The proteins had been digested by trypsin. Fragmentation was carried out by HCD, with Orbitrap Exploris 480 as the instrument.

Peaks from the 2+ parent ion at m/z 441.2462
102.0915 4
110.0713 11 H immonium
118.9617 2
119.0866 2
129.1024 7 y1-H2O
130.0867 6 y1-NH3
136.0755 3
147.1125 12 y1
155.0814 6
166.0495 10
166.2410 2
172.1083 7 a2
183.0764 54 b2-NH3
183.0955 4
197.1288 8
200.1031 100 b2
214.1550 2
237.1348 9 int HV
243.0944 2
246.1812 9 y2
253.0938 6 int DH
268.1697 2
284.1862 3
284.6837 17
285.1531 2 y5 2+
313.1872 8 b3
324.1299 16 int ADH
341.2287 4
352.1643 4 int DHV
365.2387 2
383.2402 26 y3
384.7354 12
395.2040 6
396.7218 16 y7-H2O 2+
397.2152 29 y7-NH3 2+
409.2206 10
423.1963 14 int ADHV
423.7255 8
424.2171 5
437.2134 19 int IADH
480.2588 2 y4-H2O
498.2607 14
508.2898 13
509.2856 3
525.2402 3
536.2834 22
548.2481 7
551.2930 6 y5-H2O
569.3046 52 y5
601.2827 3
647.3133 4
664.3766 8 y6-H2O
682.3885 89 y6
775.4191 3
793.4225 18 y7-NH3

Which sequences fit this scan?
AQIADHVK
Probability: 0.99